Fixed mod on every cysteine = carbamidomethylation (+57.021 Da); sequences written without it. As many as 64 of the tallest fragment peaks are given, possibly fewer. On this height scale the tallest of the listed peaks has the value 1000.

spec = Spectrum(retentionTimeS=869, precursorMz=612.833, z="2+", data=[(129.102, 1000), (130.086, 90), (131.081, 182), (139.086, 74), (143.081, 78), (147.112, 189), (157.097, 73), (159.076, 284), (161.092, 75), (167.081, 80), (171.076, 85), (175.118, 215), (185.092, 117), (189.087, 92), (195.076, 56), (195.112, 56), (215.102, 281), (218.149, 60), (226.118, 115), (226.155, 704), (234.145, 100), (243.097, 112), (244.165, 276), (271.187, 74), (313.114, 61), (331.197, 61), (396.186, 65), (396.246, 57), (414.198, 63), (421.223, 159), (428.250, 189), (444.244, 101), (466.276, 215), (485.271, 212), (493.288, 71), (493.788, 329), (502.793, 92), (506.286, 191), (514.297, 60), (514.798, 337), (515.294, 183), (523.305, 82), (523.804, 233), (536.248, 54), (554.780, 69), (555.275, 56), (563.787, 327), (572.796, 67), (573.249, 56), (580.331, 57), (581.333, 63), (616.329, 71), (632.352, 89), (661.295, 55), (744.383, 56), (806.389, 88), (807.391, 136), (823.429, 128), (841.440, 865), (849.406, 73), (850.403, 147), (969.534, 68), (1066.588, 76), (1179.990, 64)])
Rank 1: SAPKPQTSPSPK 99%
Modified residues: none
Bonds covered: 9 of 11
Taxon: Homo sapiens
Measured neutral mass: 1223.651 Da
Peptide ends: one end was not made by the enzyme
Fragment ions: y1-H2O+ 129.102 | y1-NH3+ 130.086 | a2+ 131.081 | y1+ 147.112 | b2+ 159.076 | y2-H2O+ 226.155 | y2+ 244.165 | y3+ 331.197 | internal PQTS 414.198 | y8++ 421.223 | y4+ 428.250 | y9++ 485.271 | y6+ 616.329 | y7+ 744.383 | y8-H2O+ 823.429 | y8+ 841.440 | y9+ 969.534 | y10+ 1066.588

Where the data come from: The sample was taken from Homo sapiens. The digestion used trypsin. Instrument and fragmentation method: Q Exactive HF, HCD.